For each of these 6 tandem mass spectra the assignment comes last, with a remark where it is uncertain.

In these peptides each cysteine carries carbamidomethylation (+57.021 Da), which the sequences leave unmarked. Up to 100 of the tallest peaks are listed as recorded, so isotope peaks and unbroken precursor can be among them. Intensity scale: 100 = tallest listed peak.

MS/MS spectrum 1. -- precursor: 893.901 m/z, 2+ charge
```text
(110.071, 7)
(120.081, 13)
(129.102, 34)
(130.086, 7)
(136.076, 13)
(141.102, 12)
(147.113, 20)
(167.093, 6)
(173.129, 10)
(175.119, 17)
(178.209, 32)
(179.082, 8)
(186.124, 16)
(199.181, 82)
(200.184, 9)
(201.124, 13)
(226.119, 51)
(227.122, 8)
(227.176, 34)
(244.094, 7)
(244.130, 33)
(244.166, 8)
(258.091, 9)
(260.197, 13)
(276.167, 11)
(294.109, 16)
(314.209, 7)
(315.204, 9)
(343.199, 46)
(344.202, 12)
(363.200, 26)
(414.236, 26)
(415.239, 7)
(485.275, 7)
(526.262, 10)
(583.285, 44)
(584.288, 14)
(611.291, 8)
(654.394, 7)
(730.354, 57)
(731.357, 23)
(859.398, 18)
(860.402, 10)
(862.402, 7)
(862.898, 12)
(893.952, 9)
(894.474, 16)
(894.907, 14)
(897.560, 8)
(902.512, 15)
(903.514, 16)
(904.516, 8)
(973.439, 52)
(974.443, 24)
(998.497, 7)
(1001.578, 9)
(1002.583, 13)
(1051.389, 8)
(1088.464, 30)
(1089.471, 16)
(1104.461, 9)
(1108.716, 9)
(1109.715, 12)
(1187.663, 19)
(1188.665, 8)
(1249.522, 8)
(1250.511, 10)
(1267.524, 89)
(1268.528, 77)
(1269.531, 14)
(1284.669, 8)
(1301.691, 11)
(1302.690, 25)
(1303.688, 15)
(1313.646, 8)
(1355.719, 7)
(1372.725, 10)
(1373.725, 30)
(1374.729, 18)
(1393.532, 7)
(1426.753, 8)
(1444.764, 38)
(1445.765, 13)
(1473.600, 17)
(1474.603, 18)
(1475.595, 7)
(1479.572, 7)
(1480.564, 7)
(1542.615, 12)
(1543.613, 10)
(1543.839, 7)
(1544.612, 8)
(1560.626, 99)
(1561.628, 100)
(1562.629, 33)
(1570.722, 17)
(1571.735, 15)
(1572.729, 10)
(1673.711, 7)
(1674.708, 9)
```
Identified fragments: no assignments
Plausible peptides: unidentified
Measured neutral mass: 1785.787 Da

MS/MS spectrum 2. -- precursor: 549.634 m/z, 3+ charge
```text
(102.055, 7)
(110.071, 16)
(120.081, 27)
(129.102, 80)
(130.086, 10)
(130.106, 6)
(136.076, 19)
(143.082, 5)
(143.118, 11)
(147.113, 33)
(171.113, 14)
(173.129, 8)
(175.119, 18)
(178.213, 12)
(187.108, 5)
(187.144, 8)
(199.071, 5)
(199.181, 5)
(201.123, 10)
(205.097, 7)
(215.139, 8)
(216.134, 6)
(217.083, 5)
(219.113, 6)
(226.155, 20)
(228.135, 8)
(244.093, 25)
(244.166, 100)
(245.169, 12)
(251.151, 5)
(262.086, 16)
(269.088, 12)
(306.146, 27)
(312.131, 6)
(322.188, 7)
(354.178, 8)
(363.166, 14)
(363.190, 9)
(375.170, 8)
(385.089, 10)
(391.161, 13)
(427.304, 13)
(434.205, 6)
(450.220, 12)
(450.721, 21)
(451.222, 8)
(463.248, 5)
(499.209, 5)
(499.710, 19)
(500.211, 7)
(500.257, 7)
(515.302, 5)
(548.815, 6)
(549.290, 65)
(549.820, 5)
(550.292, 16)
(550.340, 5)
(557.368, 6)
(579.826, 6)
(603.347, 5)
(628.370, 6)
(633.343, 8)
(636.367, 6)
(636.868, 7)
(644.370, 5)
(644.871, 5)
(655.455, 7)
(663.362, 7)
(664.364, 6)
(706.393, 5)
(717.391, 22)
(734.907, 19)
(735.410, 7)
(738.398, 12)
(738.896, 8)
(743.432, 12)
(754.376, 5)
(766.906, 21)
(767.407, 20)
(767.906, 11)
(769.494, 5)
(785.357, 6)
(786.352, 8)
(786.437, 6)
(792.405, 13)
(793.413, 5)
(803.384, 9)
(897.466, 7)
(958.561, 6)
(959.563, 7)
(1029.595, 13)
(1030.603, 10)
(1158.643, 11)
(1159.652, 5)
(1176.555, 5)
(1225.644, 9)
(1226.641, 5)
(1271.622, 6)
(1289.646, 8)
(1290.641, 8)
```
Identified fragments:
| m/z | ion |
|---|---|
| 102.055 | Imm-E |
| 129.102 | y(1)-H2O |
| 130.086 | y(1)-NH3 |
| 130.106 | y(1)-H2O iso1 |
| 143.118 | a(2) |
| 147.113 | y(1) |
| 171.113 | b(2) |
| 226.155 | y(2)-H2O |
| 228.135 | b(3) |
| 244.166 | y(2) |
| 245.169 | y(2) iso1 |
| 262.086 | internal GGM(+15.99) |
| 375.170 | b(4) |
| 515.302 | y(10)(2+) |
| 557.368 | y(5) |
| 579.826 | y(11)(2+) |
| 636.367 | y(12)(2+) |
| 636.868 | y(12)(2+) iso1 |
| 706.393 | y(14)-CH4SO(2+) |
| 734.907 | y(15)-CH4SO(2+) |
| 735.410 | y(15)-CH4SO(2+) iso1 |
| 738.398 | y(14)(2+) |
| 738.896 | y(14)(2+) iso1 |
| 743.432 | y(7) |
| 766.906 | y(15)(2+) |
| 767.407 | y(15)(2+) iso1 |
| 767.906 | y(15)(2+) iso2 |
| 958.561 | y(9) |
| 959.563 | y(9) iso1 |
| 1029.595 | y(10) |
| 1030.603 | y(10) iso1 |
| 1158.643 | y(11) |
| 1159.652 | y(11) iso1 |
| 1225.644 | b(13)-CH4SO |
| 1226.641 | b(13)-CH4SO iso1 |
| 1271.622 | b(13)-H2O |
| 1289.646 | b(13) |
| 1290.641 | b(13) iso1 |
Plausible peptides:
1) LGGM(+15.99)IEASKGEISIPK isolated at M+1 - 99%
Measured neutral mass: 1645.880 Da (M+1 peak)

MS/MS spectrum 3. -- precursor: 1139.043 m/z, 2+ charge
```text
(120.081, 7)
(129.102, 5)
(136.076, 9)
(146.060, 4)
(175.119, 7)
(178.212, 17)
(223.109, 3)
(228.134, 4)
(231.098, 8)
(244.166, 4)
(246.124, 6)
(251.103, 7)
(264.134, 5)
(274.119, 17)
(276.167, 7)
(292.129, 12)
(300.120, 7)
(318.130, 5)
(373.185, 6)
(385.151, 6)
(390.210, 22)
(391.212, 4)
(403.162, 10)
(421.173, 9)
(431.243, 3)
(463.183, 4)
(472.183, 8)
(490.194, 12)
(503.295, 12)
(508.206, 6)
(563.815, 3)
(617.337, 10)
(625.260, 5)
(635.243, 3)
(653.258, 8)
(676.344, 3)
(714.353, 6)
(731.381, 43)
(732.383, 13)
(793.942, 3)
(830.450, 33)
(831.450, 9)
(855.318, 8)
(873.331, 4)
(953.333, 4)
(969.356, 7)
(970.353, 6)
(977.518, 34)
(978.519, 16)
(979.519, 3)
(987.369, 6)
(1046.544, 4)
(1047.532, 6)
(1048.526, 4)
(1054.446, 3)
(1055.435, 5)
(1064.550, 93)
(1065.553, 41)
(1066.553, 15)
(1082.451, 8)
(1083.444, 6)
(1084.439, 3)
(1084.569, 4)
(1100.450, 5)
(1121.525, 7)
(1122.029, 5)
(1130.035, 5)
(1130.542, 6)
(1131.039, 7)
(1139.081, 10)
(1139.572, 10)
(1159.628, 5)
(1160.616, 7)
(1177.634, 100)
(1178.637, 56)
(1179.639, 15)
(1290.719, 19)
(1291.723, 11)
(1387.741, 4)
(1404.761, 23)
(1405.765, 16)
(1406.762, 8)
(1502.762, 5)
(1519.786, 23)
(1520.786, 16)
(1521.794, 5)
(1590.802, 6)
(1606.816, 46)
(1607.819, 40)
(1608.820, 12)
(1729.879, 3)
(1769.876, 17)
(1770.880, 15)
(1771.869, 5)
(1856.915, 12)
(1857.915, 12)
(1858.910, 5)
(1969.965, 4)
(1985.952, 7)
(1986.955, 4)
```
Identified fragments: no assignments
Plausible peptides: none found
Measured neutral mass: 2276.071 Da

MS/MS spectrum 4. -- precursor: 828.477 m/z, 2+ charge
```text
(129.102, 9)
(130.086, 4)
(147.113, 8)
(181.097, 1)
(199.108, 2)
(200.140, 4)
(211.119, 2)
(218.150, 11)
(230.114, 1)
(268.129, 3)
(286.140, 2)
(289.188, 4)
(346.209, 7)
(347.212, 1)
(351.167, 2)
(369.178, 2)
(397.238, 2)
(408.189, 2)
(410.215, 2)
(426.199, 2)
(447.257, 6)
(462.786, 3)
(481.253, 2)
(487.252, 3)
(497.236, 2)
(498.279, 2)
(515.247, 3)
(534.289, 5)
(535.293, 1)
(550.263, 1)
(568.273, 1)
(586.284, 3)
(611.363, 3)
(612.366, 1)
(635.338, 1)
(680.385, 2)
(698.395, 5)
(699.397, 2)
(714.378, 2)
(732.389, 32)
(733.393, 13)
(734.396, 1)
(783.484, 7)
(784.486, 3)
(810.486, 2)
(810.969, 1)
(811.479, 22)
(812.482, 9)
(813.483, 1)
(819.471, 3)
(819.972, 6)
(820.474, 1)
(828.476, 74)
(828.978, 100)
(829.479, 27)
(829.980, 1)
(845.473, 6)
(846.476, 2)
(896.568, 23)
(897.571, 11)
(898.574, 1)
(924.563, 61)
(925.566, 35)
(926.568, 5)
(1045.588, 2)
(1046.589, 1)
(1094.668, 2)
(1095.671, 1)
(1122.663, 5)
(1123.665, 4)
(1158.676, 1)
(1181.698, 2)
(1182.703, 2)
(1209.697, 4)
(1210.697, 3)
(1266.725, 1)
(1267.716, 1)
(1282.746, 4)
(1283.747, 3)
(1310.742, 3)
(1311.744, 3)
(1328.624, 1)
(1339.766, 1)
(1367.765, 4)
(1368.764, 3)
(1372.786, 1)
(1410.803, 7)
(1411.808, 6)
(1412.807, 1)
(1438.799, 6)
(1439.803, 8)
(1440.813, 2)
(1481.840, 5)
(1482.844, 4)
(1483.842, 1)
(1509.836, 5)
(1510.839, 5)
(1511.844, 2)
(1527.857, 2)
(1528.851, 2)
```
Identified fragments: no assignments
Plausible peptides: not identified
Measured neutral mass: 1654.939 Da

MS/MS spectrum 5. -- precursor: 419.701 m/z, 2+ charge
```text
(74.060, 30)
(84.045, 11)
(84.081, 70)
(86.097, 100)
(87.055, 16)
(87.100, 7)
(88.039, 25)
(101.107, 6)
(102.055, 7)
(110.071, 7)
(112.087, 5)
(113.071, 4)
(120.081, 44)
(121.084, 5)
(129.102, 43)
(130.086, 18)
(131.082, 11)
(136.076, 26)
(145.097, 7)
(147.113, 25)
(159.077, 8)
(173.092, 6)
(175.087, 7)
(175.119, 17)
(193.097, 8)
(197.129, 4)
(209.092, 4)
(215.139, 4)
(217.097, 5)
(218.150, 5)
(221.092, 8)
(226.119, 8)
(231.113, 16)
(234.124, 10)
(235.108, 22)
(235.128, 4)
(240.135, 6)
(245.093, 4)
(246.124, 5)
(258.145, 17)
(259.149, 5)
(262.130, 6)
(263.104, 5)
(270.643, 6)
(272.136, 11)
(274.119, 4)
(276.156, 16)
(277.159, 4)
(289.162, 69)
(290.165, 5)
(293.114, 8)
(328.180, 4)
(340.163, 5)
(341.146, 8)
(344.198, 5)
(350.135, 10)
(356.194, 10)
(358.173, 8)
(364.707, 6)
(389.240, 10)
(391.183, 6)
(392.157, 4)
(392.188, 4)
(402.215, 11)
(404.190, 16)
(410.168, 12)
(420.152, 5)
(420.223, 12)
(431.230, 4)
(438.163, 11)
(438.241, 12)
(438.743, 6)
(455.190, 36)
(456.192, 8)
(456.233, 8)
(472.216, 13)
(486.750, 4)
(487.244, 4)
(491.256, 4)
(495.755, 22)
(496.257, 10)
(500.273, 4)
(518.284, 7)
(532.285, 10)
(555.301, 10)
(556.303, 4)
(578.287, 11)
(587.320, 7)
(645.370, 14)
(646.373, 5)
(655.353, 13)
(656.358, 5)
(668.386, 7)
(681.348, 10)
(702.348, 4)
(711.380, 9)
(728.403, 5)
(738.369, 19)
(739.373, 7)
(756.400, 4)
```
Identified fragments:
| m/z | ion |
|---|---|
| 84.081 | Imm-K-NH3 |
| 86.097 | Imm-L/I |
| 87.055 | Imm-N |
| 87.100 | Imm-L/I iso1 |
| 101.107 | Imm-K |
| 120.081 | Imm-F |
| 121.084 | Imm-F iso1 |
| 129.102 | y(1)-H2O |
| 130.086 | y(1)-NH3 |
| 147.113 | y(1) |
| 217.097 | b(2)-H2O |
| 235.108 | b(2) |
| 350.135 | b(3) |
| 358.173 | y(3)-H2O |
Plausible peptides:
1) SFN(+0.98)LNN(+0.98)K - 85%
2) SFN(+0.98)LN(+0.98)NK - 15%
Same sequence; the site is what is uncertain.
Measured neutral mass: 837.387 Da

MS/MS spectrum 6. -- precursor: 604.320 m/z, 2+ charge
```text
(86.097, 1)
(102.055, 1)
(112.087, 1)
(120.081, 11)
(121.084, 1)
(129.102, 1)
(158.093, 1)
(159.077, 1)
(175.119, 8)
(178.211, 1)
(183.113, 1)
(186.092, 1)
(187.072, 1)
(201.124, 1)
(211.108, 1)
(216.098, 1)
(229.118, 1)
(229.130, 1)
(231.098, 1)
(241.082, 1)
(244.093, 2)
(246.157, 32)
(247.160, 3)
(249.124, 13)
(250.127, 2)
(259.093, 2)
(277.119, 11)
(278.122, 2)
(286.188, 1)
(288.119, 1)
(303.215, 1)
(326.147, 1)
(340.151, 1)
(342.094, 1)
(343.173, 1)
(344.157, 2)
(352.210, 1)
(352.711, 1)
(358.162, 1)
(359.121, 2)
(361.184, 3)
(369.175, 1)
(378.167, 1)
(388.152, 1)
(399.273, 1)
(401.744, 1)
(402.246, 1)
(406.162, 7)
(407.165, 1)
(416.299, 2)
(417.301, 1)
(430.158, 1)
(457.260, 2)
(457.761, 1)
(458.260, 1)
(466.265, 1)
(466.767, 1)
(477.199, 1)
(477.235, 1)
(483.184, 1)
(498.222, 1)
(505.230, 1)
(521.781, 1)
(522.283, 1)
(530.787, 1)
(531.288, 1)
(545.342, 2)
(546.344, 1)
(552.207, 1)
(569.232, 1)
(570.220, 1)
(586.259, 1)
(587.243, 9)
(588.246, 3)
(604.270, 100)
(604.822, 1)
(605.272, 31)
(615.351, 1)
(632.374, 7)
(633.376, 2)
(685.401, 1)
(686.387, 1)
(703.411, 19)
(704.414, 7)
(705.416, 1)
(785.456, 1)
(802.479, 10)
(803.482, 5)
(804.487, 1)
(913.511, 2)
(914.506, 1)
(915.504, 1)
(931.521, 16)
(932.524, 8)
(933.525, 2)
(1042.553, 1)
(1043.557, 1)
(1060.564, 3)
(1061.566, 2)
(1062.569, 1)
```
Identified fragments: no assignments
Plausible peptides: no reliable match
Measured neutral mass: 1206.625 Da

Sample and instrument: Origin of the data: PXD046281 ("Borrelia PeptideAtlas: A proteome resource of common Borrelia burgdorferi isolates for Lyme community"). The sample analysed here came from Borreliella burgdorferi.